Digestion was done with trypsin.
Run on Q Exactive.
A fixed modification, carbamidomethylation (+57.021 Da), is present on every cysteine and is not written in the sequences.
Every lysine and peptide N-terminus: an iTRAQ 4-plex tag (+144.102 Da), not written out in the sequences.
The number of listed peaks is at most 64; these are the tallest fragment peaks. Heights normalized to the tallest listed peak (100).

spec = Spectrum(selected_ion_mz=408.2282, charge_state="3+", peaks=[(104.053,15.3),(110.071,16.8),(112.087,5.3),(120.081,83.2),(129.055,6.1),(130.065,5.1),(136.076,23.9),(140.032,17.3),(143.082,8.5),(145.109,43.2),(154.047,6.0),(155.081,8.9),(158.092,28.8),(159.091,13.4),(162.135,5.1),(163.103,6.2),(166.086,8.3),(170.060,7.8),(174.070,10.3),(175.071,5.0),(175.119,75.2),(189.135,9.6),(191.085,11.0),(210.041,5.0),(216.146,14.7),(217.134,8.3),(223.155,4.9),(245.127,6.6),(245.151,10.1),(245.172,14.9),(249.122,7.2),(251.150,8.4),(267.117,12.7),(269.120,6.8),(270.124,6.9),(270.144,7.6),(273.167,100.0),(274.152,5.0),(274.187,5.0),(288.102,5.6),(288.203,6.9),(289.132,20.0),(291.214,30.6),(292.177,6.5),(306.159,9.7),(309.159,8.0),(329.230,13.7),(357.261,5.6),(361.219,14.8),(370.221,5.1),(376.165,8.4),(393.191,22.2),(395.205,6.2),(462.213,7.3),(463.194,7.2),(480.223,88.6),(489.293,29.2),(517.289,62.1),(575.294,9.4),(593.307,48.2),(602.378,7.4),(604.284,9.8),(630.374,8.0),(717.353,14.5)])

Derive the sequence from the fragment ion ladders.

The neutral mass calculated from the precursor m/z 408.2282 and charge 3+ is 1221.663 Da.

y ions in order from the C-terminus, measured from water plus a proton (19.018):
y1 175.119: +156.101 = R
y2 306.159: +131.040 = M
y3 393.191: +87.032 = S
y4 480.223: +87.032 = S
y5 593.307: +113.084 = L/I
The whole peptide (MH+) lies 629.36 above the last y ion, matching an open gap

b-ion series, N-terminus onward, starting at 1.007 (a proton):
b1 273.167: +272.160 = Q with the terminal +144.10
b2 370.221: +97.054 = P
b3 517.289: +147.068 = F
b4 630.374: +113.085 = L/I

The matched sequence, QPFILSSMR, has a theoretical mass of 1221.666 Da. Note that the steps do not separate L from I.

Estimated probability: 99%
Fragment assignments: 104.053: immonium M | 112.087: immonium R-NH3 | 120.081: immonium F | 145.109: whole tag | 158.092: y1-NH3 | 175.071: internal-SS | 175.119: y1 | 217.134: internal-PF-CO | 245.127: internal-PF | 245.172: a1 | 273.167: b1 | 289.132: y2-NH3 | 306.159: y2 | 370.221: b2 | 376.165: y3-NH3 | 393.191: y3 | 462.213: y4-H2O | 463.194: y4-NH3 | 480.223: y4 | 489.293: a3 | 517.289: b3 | 575.294: y5-H2O | 593.307: y5 | 602.378: a4 | 630.374: b4